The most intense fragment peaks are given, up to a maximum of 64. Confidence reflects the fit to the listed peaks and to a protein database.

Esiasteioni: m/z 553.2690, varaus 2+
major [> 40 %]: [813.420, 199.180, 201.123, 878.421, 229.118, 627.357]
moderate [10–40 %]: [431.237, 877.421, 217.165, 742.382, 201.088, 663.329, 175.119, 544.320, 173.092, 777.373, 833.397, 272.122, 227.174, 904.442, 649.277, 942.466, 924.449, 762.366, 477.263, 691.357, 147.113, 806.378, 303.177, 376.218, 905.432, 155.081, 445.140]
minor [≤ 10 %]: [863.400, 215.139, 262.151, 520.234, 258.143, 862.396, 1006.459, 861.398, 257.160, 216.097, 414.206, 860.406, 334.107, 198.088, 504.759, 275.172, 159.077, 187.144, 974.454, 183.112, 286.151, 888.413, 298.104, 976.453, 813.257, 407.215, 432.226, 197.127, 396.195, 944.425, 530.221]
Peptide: VEADM[Oxidation]IQQR
Confidence: 99%
Modified residues: oxidation on M5; Bond coverage: 8 of 8; Source protein: Small ribosomal subunit protein uS5m (MRPS5, P82675); Position in protein: 168-176; Observed mass: 1104.523 Da
Ion assignments:
y1 175.119
a2 201.123
b2 229.118
y2-NH3 286.151
y2 303.177
int(ADM[Oxidation]) 334.107
y3-NH3 414.206
y3 431.237
y4 544.320
y5-CH4SO 627.357
y5 691.357
y6-CH4SO 742.382
y6 806.378
y7-CH4SO 813.420
y7 877.421
y8-CH4SO 942.466
y8 1006.459

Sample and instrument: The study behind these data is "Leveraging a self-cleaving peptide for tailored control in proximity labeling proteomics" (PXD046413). The sample originates from Homo sapiens. Experimental condition: material: cells; extract: streptavidin pull-down of biotinylated proteins. Enzyme: trypsin. Measured on Q Exactive HF. Where isotope peaks gave a fragment's charge, it was converted to its singly charged m/z.